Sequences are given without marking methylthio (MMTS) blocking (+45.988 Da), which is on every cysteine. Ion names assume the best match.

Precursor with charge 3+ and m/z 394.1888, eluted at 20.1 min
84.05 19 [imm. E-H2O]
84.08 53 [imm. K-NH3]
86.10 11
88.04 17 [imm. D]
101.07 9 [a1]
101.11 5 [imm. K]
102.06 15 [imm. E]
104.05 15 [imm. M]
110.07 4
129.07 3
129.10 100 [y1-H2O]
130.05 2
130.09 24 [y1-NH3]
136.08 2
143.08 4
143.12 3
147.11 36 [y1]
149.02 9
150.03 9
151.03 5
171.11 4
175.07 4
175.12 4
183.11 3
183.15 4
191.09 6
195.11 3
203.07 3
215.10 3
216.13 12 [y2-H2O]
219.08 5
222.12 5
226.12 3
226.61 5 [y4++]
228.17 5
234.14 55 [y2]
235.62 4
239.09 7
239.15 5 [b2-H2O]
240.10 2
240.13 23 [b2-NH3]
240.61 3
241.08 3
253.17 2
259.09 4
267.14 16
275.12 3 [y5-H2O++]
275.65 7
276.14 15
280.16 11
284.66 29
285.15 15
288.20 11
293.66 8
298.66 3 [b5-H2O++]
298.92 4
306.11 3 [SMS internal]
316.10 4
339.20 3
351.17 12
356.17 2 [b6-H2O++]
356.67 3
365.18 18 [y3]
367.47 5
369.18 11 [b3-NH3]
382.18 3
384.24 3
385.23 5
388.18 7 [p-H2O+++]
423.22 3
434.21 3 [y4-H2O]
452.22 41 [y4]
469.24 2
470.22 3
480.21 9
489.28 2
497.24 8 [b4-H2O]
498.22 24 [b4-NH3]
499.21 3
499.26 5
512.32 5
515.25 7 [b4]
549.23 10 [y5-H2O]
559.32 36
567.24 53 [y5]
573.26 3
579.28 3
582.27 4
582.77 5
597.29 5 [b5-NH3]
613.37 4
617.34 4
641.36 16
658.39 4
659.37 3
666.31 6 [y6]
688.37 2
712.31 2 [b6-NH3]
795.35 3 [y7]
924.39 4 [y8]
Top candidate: QKEEVDSMSK
Certainty: 99%
Mods: none; Share of listed intensity explained: 60%; Cleavages seen: 8 of 9; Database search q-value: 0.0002; Taxon: Homo sapiens; Neutral mass: 1179.545 Da; Order not shown by the fragments: Q1-K2

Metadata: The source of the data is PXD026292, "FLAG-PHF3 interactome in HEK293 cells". The sample was prepared from Homo sapiens. The study identifies PHF3 as a reader of the phosphorylated RNA polymerase II C-terminal domain and a regulator of transcription and mRNA stability. This dataset maps the PHF3 interactome: FLAG-tagged PHF3 was transiently expressed in HEK293T cells and immunoprecipitated with anti-FLAG beads, with empty-vector immunoprecipitations as controls, across several independent experiments. Experimental condition: strain: HEK293T; material: cells (anti-FLAG immunoprecipitate); time: 48 h after transfection. Proteolysis was carried out with trypsin. MS instrument: Q Exactive | fragmentation: HCD.